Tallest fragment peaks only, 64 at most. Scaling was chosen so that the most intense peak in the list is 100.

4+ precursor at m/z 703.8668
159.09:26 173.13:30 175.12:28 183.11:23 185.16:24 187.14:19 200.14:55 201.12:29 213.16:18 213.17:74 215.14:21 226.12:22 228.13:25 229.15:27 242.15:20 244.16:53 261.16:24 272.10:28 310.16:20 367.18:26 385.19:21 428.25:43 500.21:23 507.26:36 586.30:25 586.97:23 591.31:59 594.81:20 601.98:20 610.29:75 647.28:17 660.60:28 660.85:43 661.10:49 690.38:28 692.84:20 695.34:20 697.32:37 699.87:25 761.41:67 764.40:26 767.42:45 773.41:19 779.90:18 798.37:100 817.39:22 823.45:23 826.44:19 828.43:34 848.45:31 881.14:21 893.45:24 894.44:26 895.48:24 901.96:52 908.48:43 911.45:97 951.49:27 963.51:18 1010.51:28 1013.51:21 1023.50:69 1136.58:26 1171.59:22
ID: (+57.02)-GIFRVHQFEKVEQFVLTSPHDNK
Assignment confidence: 0.35
Also possible: GIFRVH(+57.02)QFEKVEQFVLTSPHDNK [0.15]; anything else [0.50]
The peaks do not settle the modification site.
Assignments (first sequence):
| m/z | ion |
|---|---|
| 261.16 | y2 |
| 610.29 | y5 |
| 697.32 | y6 |
| 798.37 | y7 |
| 911.45 | y8 |
| 1010.51 | y9 |
| 1023.50 | y17++ |
| 228.13 | b2 |
| 767.42 | b6 |
| 895.48 | b7 |
| 1171.59 | b9 |
| 586.30 | b9++ |
| 699.87 | b11++ |
| 764.40 | b12++ |
| 828.43 | b13++ |
| 901.96 | b14++ |
| 951.49 | b15++ |
| 893.45 | y8-H2O |
| 200.14 | a2 |

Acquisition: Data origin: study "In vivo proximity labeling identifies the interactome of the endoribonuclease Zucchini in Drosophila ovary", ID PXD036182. The biological material was derived from Drosophila melanogaster. The sample: material: ovary; genotype: transgenic Zucchini-TurboID; treatment: bait: Zucchini-TurboID; extract: streptavidin-enriched biotinylated peptides. The enzyme used for digestion was trypsin. Note that the data were acquired on Orbitrap Eclipse with HCD fragmentation.